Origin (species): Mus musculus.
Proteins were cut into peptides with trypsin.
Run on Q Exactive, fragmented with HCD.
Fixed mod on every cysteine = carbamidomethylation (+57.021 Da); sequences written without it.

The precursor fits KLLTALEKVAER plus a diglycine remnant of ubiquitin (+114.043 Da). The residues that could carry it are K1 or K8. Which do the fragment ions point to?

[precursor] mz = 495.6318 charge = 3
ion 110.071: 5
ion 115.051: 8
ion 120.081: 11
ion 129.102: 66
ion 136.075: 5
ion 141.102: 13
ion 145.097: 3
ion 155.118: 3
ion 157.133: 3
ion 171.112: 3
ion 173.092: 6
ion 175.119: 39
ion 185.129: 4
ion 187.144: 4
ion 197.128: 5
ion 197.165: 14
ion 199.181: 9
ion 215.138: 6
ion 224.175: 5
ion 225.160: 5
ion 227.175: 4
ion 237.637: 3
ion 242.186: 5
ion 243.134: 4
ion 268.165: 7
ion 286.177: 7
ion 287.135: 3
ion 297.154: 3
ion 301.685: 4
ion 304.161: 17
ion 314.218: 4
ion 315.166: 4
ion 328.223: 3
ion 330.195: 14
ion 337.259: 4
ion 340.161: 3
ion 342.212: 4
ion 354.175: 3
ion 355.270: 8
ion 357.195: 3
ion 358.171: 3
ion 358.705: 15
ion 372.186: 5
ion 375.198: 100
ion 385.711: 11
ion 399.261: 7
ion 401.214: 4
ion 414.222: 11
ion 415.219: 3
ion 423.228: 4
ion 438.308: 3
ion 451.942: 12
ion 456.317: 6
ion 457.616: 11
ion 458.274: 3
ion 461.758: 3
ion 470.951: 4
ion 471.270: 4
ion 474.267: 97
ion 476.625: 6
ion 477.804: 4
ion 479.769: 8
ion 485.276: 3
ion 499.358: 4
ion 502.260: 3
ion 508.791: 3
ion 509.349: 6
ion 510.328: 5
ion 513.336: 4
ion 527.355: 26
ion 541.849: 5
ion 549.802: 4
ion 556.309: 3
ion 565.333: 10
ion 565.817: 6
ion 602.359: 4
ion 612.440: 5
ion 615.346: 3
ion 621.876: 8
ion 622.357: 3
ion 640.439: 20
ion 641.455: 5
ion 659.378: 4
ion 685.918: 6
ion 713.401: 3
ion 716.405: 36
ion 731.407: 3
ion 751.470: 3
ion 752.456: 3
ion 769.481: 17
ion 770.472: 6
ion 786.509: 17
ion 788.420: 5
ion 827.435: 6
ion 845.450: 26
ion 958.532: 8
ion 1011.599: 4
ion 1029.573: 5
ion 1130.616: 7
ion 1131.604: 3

K8, not K1, is consistent with b5 at 527.355, y5 at 716.405 and y6 at 845.450. The site is K8: KLLTALEK(gg)VAER.

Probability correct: 99%
What each peak is: y3 at 375.20, y4 at 474.27, y1 at 175.12, y5 at 716.41, b5 at 527.36, y6 at 845.45, b6 at 640.44, b7 at 769.48, y2 at 304.16, y5++ at 358.71, y6-H2O++ at 414.22, int(LL-CO) at 199.18, y7++ at 479.77, b3 at 355.27, y7 at 958.53, int(LTA-H2O) at 268.17, int(LTA) at 286.18, int(LLTA) at 399.26, y9 at 1130.62, y6-H2O at 827.44, y9++ at 565.82, b4 at 456.32, b5-H2O at 509.35, int(TA) at 173.09, int(LT) at 215.14, y8 at 1029.57, b2 at 242.19, b5-NH3 at 510.33, b2-H2O at 224.18, int(EK(gg)) at 372.19, b2-NH3 at 225.16, int(LT-H2O) at 197.13, a6 at 612.44, b3-H2O at 337.26, int(LL) at 227.18, int(LT-CO) at 187.14, int(K(gg)V-CO) at 314.22, int(K(gg)V) at 342.21, y6++ at 423.23, int(AL) at 185.13, a5 at 499.36, int(LE) at 243.13, b4-H2O at 438.31, int(VA) at 171.11, y10++ at 622.36, b7-NH3 at 752.46, int(TALE) at 415.22, int(EK(gg)-H2O) at 354.18, y4++ at 237.64, int(ALEK(gg)) at 556.31, y2-NH3 at 287.14, int(LLT) at 328.22, int(AL-CO) at 157.13, int(TA-CO) at 145.10, b7-H2O at 751.47, y3-NH3 at 358.17